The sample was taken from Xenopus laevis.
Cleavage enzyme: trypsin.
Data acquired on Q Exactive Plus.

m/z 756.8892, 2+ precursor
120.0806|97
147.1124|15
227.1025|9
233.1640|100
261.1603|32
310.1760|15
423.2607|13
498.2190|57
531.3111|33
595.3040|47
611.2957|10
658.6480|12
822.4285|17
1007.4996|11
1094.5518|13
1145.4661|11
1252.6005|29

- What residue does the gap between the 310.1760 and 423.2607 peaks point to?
  The residue matching the gap of 113.0847 is leucine or isoleucine (L/I), residue mass 113.0841.

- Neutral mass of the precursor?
  That works out to 1511.764 Da: (m/z − 1.00728) × 2.

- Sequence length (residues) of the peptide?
  The peptide is 14 residues long.

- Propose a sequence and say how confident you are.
  FLGTSGQNIGDIYK (0.99)

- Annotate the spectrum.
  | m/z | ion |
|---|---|
| 120.0806 | Imm-F |
| 147.1124 | y1 |
| 233.1640 | a2 |
| 261.1603 | b2 |
| 310.1760 | y2 |
| 423.2607 | y3 |
| 595.3040 | y5 |
| 822.4285 | y7 |
| 1007.4996 | y9 |
| 1094.5518 | y10 |
| 1252.6005 | y12 |